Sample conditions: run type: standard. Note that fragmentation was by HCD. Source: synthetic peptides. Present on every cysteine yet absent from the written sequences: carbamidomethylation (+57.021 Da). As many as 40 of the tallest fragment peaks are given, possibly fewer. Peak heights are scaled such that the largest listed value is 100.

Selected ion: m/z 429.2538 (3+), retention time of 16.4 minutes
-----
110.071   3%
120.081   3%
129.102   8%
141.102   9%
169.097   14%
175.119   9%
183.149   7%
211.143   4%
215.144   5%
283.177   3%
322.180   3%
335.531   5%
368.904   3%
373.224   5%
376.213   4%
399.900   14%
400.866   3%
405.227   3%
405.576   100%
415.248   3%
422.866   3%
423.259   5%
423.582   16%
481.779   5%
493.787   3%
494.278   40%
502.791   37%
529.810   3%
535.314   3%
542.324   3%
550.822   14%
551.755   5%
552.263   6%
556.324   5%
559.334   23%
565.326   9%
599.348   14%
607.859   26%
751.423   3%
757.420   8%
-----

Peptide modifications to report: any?
Nope.

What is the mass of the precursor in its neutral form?
It is 1284.740 Da, since (m/z − 1.00728) × 3 gives that value.

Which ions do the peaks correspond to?
- 175.119: y1 +R
- 751.423: y6
- 376.213: y6 2+
- 502.791: y8 2+ +PR
- 335.531: y8 3+
- 559.334: y9 2+ +L
- 373.224: y9 3+
- 607.859: y10 2+ +P
- 405.576: y10 3+
- 169.097: b2 +AP
- 556.324: b10 2+
- 493.787: y8-H2O 2+
- 494.278: y8-NH3 2+
- 550.822: y9-NH3 2+
- 599.348: y10-NH3 2+
- 141.102: a2
- 423.582: prec-NH3 3+
- 183.149: internal-PL-CO
- 211.143: internal-PL

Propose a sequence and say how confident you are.
APLPRPPPRER
How sure: firm